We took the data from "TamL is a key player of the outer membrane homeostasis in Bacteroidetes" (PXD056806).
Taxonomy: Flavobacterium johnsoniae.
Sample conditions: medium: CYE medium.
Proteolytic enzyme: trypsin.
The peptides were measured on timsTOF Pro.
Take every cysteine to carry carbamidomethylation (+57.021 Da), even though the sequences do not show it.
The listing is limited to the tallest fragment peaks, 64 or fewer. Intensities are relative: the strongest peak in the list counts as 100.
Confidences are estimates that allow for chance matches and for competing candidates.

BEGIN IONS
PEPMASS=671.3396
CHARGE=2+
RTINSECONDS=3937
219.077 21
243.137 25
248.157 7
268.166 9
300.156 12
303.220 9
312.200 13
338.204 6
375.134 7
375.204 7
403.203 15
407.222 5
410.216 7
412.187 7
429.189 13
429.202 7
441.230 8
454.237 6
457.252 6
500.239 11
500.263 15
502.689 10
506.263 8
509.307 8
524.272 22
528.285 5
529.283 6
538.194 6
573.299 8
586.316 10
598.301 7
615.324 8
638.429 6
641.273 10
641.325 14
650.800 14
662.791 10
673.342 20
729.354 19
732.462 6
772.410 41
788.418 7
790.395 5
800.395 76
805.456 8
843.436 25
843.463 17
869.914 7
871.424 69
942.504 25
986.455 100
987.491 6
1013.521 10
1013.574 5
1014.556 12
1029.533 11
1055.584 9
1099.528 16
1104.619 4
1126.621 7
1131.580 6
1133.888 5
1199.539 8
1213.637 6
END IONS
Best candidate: EILDAADLYYR
P(correct): 0.99
Lower-ranked matches: none close
Modified residues: none; Formula: C61H92N14O20; Monoisotopic mass: 1340.6612 Da; Precursor error: +2.5 ppm; Matched intensity: 39%; Cleavages seen: 5 of 10; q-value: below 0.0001; Protein: DUF4272 domain-containing protein (Fjoh_4073, A5FCI8); Order taken from the database: E1-I2, D7-R11
Annotation: 243.14 (b2); 300.16 (int. LDA); 338.20 (b3-H2O); 524.27 (b5-H2O); 598.30 (y10-NH3^2+); 729.35 (y5); 800.40 (y6); 871.42 (y7); 986.46 (y8); 1099.53 (y9)